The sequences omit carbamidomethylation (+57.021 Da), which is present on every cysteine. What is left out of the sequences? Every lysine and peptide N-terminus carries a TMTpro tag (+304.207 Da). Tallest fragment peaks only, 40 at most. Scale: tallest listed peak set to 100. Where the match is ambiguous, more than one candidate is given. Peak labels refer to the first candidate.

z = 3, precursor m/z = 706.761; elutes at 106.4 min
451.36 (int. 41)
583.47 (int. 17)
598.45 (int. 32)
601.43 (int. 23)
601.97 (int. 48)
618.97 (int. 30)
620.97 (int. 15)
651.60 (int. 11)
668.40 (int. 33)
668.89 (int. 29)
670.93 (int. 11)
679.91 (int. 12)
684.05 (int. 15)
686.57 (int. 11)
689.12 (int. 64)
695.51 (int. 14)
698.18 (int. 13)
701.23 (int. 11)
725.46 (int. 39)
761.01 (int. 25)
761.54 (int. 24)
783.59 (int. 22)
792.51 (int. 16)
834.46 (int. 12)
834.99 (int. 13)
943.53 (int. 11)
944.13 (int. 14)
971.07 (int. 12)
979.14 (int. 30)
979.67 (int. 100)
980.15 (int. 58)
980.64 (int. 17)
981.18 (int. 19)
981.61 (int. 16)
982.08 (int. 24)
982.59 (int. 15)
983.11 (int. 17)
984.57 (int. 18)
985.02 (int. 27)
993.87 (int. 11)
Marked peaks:
y1 +K: 451.36
y2 +F: 598.45
y4 +NA: 783.59
b5²⁺: 583.47
b6²⁺ +A: 618.97
b7²⁺ +V: 668.40
b8²⁺ +N: 725.46
b9²⁺ +A: 761.01
b10²⁺ +F: 834.46
First choice: GKIEEAVNAFK
Probability correct: 99%
Chemical formula: C78[13C]21H163N17[15N]6O26
Calculated monoisotopic mass: 2117.2666 Da
Share of listed intensity explained: 26%
Bonds covered: 6 of 10
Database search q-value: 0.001
Neutral mass: 2117.261 Da

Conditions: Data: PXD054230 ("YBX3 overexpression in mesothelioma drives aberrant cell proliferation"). organism=Homo sapiens. Conditions of this sample: material: cultured cells; extract: OOPS interface (RNA-bound proteins); mixed conditions: mesothelioma patient-derived cell lines 7T, 8T, 13T and healthy primary control cells. The peptides result from digestion with trypsin. Run on Orbitrap Fusion Lumos, fragmented with CID. The fragment scans are low resolution (about ±0.5 m/z).